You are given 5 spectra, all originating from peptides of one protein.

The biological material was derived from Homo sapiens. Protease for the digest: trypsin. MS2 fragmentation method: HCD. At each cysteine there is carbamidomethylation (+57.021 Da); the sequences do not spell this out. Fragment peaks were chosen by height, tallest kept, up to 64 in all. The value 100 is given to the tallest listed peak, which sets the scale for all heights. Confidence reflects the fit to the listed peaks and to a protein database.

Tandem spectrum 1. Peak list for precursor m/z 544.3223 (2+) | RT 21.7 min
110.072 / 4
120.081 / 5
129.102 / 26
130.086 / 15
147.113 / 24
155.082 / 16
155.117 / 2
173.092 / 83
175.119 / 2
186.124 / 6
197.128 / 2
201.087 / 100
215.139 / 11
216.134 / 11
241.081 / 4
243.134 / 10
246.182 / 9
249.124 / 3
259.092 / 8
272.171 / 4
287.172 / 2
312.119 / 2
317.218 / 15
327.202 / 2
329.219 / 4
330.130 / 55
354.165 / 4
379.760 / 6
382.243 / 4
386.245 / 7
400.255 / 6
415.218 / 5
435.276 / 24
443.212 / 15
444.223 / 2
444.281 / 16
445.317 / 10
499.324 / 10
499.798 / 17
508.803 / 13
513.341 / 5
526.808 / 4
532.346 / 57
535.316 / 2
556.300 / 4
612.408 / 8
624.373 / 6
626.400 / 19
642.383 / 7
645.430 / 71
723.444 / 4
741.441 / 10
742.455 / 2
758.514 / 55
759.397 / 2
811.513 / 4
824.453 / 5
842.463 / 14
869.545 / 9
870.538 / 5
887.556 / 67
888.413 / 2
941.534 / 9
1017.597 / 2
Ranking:
  AEELLSKAVK	confident
Fragment ions: y1-H2O+ 129.102 | y1-NH3+ 130.086 | y1+ 147.113 | a2+ 173.092 | b2+ 201.087 | internal-EL-CO 215.139 | internal-SK 216.134 | internal-EE-H2O 241.081 | internal-EL 243.134 | y2+ 246.182 | internal-EE 259.092 | internal-SKA 287.172 | b3-H2O+ 312.119 | y3+ 317.218 | internal-LSK 329.219 | b3+ 330.130 | y7++ 379.760 | internal-LSKA 400.255 | a4+ 415.218 | y8-H2O++ 435.276 | b4+ 443.212 | y8++ 444.281 | y4+ 445.317 | y9-H2O++ 499.798 | y9++ 508.803 | y5+ 532.346 | precursor-H2O++ 535.316 | b5+ 556.300 | y6+ 645.430 | y7+ 758.514 | b8-H2O+ 824.453 | b8+ 842.463 | y8-H2O+ 869.545 | y8-NH3+ 870.538 | y8+ 887.556 | b9+ 941.534

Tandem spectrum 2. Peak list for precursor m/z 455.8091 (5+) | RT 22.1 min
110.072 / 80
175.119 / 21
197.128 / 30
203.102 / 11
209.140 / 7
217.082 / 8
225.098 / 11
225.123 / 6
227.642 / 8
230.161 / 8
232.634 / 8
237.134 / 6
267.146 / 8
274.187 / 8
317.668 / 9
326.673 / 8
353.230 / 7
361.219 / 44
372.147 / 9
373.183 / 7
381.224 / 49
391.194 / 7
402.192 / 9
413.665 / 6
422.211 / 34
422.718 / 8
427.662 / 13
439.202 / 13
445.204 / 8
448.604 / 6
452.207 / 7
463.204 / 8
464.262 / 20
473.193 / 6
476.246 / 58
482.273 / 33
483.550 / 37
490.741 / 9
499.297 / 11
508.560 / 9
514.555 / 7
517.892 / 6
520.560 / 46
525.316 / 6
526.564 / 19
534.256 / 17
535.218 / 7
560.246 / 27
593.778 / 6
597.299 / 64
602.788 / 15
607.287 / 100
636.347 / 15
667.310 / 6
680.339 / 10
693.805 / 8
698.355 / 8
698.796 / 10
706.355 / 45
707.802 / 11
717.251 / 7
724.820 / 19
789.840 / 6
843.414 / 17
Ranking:
  [-17.0265]-QLRTDTEDEHSHHVMDSVR	confident
Fragment ions: immonium H 110.072 | y1+ 175.119 | a2+ 197.128 | internal-HV-CO 209.140 | internal-TD 217.082 | internal-HS 225.098 | b2+ 225.123 | b4-H2O++ 232.634 | internal-HV 237.134 | y2+ 274.187 | a3+ 353.230 | y3+ 361.219 | internal-RTD 373.183 | b3+ 381.224 | y10+++ 402.192 | y7++ 422.211 | y11+++ 445.204 | precursor-H2O^5 452.207 | b8-NH3++ 463.204 | b4-H2O+ 464.262 | y4+ 476.246 | b4+ 482.273 | y12+++ 483.550 | y8++ 490.741 | y13+++ 526.564 | y9++ 534.256 | y14+++ 560.246 | y10-H2O++ 593.778 | b5+ 597.299 | y10++ 602.788 | y5+ 607.287 | y11++ 667.310 | b6-H2O+ 680.339 | y6+ 706.355 | b12-H2O++ 707.802 | y12++ 724.820 | y7+ 843.414

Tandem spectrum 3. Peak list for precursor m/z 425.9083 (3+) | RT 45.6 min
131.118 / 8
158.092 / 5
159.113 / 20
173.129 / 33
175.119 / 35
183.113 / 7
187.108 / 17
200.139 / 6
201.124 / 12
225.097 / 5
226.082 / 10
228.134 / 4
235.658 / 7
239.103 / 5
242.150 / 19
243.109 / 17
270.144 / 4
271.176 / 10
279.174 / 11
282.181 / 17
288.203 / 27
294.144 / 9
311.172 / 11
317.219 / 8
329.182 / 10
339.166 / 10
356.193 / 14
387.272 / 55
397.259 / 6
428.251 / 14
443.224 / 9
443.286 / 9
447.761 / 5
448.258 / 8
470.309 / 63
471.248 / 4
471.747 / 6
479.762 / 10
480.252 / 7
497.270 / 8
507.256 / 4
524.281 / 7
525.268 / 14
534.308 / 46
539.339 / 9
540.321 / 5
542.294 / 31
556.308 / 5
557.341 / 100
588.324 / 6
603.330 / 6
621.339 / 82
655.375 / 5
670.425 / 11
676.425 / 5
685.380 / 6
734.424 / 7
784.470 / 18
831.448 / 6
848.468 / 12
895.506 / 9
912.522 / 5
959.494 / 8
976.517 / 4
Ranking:
  VSLQNLSM[+15.9949]VLR	confident
Fragment ions: y1-NH3+ 158.092 | a2+ 159.113 | internal-SL-CO 173.129 | y1+ 175.119 | internal-SL-H2O 183.113 | b2+ 187.108 | internal-NL-CO 200.139 | internal-SL 201.124 | internal-NL 228.134 | internal-LQ 242.150 | internal-QN 243.109 | y2-NH3+ 271.176 | y5-CH4SO++ 279.174 | b3-H2O+ 282.181 | y2+ 288.203 | y5++ 311.172 | internal-SLQ 329.182 | internal-LQN 356.193 | y3+ 387.272 | b4+ 428.251 | internal-SLQN 443.224 | y4-CH4SO+ 470.309 | y8-H2O++ 479.762 | y8-NH3++ 480.252 | b5-H2O+ 524.281 | b5-NH3+ 525.268 | y4+ 534.308 | b5+ 542.294 | y5-CH4SO+ 557.341 | y5-H2O+ 603.330 | y5+ 621.339 | b6+ 655.375 | y6-CH4SO+ 670.425 | y6+ 734.424 | y7-CH4SO+ 784.470 | y7-NH3+ 831.448 | y7+ 848.468 | y8-CH4SO+ 912.522 | y8-NH3+ 959.494 | y8+ 976.517

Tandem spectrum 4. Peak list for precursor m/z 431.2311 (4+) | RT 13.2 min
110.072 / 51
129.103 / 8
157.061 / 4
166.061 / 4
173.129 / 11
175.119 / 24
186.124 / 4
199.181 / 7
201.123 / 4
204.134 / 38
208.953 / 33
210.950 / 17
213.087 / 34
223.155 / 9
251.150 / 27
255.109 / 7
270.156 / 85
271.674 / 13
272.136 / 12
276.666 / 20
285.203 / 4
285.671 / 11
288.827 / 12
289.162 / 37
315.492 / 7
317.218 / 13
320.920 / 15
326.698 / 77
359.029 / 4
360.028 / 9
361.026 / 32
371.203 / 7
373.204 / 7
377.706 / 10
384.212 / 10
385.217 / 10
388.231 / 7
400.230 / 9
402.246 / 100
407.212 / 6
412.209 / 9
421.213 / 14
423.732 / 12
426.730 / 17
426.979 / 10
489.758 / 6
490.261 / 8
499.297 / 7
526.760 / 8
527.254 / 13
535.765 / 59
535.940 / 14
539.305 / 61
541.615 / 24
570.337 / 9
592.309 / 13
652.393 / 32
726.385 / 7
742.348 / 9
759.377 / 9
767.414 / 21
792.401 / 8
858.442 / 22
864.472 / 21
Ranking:
  VDRKASSNPDLHLNR	confident
Fragment ions: immonium H 110.072 | y1+ 175.119 | internal-PD 213.087 | internal-LH-CO 223.155 | internal-LH 251.150 | y4++ 270.156 | y2-NH3+ 272.136 | b5-H2O++ 276.666 | internal-RK 285.203 | b5++ 285.671 | y7+++ 288.827 | y2+ 289.162 | y5++ 326.698 | b3+ 371.203 | y13++++ 377.706 | y6++ 384.212 | y3-NH3+ 385.217 | internal-DRK 400.230 | y3+ 402.246 | b8-NH3++ 421.213 | y7-H2O++ 423.732 | precursor-H2O++++ 426.730 | precursor-NH3++++ 426.979 | y8++ 489.758 | b4+ 499.297 | b10-H2O++ 526.760 | b10-NH3++ 527.254 | b10++ 535.765 | y4+ 539.305 | y14+++ 541.615 | b5+ 570.337 | b11++ 592.309 | y5+ 652.393 | b7-H2O+ 726.385 | y6+ 767.414 | b8+ 858.442 | y7+ 864.472

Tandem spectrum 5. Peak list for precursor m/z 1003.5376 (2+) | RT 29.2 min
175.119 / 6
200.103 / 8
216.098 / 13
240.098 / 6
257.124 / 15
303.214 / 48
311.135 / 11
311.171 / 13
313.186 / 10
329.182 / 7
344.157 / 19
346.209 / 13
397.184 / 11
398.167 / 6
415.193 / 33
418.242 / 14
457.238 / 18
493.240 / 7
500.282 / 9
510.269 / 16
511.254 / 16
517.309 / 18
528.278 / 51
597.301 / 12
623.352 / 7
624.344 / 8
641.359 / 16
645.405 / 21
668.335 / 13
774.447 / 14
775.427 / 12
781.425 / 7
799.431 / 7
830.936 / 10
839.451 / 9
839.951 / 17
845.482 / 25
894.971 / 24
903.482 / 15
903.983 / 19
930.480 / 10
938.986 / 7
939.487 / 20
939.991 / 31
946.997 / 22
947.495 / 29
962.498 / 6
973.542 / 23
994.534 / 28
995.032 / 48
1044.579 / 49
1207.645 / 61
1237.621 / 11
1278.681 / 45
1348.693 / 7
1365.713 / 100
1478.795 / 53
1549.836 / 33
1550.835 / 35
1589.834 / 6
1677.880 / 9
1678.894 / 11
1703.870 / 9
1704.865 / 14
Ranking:
  ISQQALSAYAQAEKVDRK	confident
Fragment ions: internal-QA 200.103 | internal-SQ 216.098 | internal-QQ 257.124 | y2+ 303.214 | b3-H2O+ 311.171 | internal-QAL 313.186 | b3+ 329.182 | internal-SQQ 344.157 | internal-SQQA 415.193 | y3+ 418.242 | b4+ 457.238 | y4-NH3+ 500.282 | b5-H2O+ 510.269 | b5-NH3+ 511.254 | y4+ 517.309 | b5+ 528.278 | b6-H2O+ 623.352 | b6+ 641.359 | y5+ 645.405 | y6+ 774.447 | y14++ 775.427 | b8-H2O+ 781.425 | b8+ 799.431 | y15-NH3++ 830.936 | y15++ 839.451 | y15++ isotope 839.951 | y7+ 845.482 | y16-NH3++ 894.971 | y16++ 903.482 | y16++ isotope 903.983 | b17++ 930.480 | y17++ 946.997 | y17++ isotope 947.495 | b9+ 962.498 | y8+ 973.542 | precursor-H2O++ 994.534 | precursor-NH3++ 995.032 | y9+ 1044.579 | y10+ 1207.645 | y11+ 1278.681 | y12-NH3+ 1348.693 | y12+ 1365.713 | y13+ 1478.795 | y14+ 1549.836 | y14+ isotope 1550.835 | y15+ 1677.880 | y15+ isotope 1678.894 | b16+ 1703.870 | b16+ isotope 1704.865

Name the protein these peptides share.
Tetratricopeptide repeat protein 5 (TTC5, Q8N0Z6).

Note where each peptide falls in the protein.
AEELLSKAVK (88-97), VSLQNLSMVLR (137-147), QLRTDTEDEHSHHVMDSVR (148-166), ISQQALSAYAQAEKVDRK (202-219), VDRKASSNPDLHLNR (216-230).

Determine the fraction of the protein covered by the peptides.
69 of 440 residues; coverage 16%.